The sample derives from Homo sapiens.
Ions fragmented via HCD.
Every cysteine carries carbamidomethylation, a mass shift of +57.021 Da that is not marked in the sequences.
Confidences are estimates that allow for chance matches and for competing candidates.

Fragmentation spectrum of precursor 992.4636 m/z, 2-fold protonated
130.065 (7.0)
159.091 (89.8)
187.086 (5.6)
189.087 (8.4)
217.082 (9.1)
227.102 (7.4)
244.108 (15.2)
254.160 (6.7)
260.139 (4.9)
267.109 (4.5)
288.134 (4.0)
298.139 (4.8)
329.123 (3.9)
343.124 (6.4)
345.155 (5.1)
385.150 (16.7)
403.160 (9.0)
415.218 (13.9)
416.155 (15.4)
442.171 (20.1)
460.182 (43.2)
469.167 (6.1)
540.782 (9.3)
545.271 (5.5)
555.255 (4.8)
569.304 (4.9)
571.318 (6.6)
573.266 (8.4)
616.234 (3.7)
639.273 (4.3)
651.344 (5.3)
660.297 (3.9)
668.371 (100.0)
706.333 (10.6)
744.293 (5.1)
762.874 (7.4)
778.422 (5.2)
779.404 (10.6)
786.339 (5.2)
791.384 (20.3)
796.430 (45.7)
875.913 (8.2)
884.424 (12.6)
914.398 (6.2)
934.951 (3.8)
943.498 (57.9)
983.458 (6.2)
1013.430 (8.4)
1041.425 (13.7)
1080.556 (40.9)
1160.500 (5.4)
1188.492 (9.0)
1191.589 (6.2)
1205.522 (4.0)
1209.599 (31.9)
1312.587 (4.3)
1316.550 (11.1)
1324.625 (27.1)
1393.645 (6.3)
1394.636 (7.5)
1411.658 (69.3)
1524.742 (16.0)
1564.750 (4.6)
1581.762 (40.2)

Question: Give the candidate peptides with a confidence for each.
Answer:
1) DTWGLSDEHFQPRPEAV (99%)

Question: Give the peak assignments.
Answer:
m/z 159.091: immonium W
m/z 189.087: a2
m/z 217.082: b2
m/z 227.102: internal PE
m/z 244.108: internal WG
m/z 254.160: internal PR
m/z 260.139: internal TW-CO
m/z 267.109: internal EH
m/z 288.134: internal TW
m/z 298.139: internal PEA
m/z 345.155: internal TWG
m/z 385.150: b3-H2O
m/z 403.160: b3
m/z 415.218: y4
m/z 442.171: b4-H2O
m/z 460.182: b4
m/z 469.167: internal SDEH
m/z 540.782: y9^2
m/z 545.271: a5
m/z 555.255: b5-H2O
m/z 571.318: y5
m/z 573.266: b5
m/z 651.344: y6-NH3
m/z 660.297: b6
m/z 668.371: y6
m/z 706.333: y12^2
m/z 762.874: y13^2
m/z 778.422: y7-H2O
m/z 779.404: y7-NH3
m/z 791.384: y14^2
m/z 796.430: y7
m/z 875.913: y15-NH3^2
m/z 884.424: y15^2
m/z 934.951: y16^2
m/z 943.498: y8
m/z 983.458: p-H2O^2
m/z 1013.430: a9
m/z 1041.425: b9
m/z 1080.556: y9
m/z 1160.500: a10
m/z 1188.492: b10
m/z 1191.589: y10-H2O
m/z 1209.599: y10
m/z 1316.550: b11
m/z 1324.625: y11
m/z 1393.645: y12-H2O
m/z 1394.636: y12-NH3
m/z 1411.658: y12
m/z 1524.742: y13
m/z 1581.762: y14

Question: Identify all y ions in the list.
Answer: y4, y5, y6, y7, y8, y9, y10, y11, y12, y13, y14, y15 and y16.

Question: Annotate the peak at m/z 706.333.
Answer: The ion at m/z 706.333 is y12^2, corresponding to the last 12 residues (SDEHFQPRPEAV), charge 2+.